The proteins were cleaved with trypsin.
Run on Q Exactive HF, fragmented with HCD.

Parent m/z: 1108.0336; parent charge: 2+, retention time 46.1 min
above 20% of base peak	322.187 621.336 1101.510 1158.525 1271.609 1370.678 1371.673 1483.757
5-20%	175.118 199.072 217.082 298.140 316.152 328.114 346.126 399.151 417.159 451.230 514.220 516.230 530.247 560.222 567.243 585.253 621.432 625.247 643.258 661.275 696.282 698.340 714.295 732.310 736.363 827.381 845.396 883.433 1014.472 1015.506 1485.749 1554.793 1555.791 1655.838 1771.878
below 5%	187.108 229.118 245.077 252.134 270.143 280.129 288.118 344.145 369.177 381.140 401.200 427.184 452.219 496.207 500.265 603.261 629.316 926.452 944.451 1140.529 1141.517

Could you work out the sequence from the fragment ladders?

The 2+ precursor ion, m/z 1108.0336, has neutral mass 2214.053 Da.

y series, C-terminal end first, starting from the mass of water plus a proton (19.018):
y1 175.118: +156.100 = R
y2 322.187: +147.069 = F
y3 451.230: +129.043 = E
y5 621.336: +170.106 = a gap that could be A + V, or G + L/I
y6 736.363: +115.027 = D
y7 883.433: +147.070 = F
y8 1014.472: +131.039 = M
y9 1101.510: +87.038 = S
y10 1158.525: +57.015 = G
y11 1271.609: +113.084 = L/I
y12 1370.678: +99.069 = V
y13 1483.757: +113.079 = L/I
y14 1554.793: +71.036 = A
y15 1655.838: +101.045 = T
Last y ion to MH+: 559.22 = a gap that this step does not resolve

b series | from N-terminus | start H+ (1.007):
b2 217.082: +216.075 = a gap that could be D + T, or E + S
b3 316.152: +99.070 = V
b5 560.222: +244.070 = a gap that could be D + E, or M(+15.99) + P
b6 661.275: +101.053 = T
b7 732.310: +71.035 = A
b8 845.396: +113.086 = L/I
b9 944.451: +99.055 = V

Reading, N- to C-terminus: {216.075}V{244.070}TALVLGSMFD{170.106}EFR (unresolved stretches are given as masses). Any L could be I.

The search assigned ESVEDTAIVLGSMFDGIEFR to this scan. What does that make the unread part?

The gap of 216.075 is ES, calculated 216.075.
The gap of 244.070 is ED, calculated 244.070.
The gap of 170.106 is GI, calculated 170.106.
Calculated mass 2214.051 Da; observed 2214.053 Da.

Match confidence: 99%
Fragment assignments: y1 at 175.118 | y2 at 322.187 | y3 at 451.230 | y5 at 621.336 | y6 at 736.363 | y7 at 883.433 | y8 at 1014.472 | y9 at 1101.510 | y10 at 1158.525 | y11 at 1271.609 | y12 at 1370.678 | y13 at 1483.757 | y14 at 1554.793 | y15 at 1655.838 | b2 at 217.082 | b3 at 316.152 | b5 at 560.222 | b6 at 661.275 | b7 at 732.310 | b8 at 845.396 | b9 at 944.451 | y10-H2O at 1140.529 | y10-NH3 at 1141.517 | b2-H2O at 199.072 | b3-H2O at 298.140 | b4-H2O at 427.184 | b6-H2O at 643.258 | b7-H2O at 714.295 | b8-H2O at 827.381 | b9-H2O at 926.452 | int SV at 187.108 | int VE at 229.118 | int ED at 245.077 | int DTA at 288.118 | int EDT-H2O at 328.114 | int VED at 344.145 | int EDT at 346.126 | int DTAI at 401.200 | int EDTA at 417.159 | y12+i at 1371.673 | y14+i at 1555.791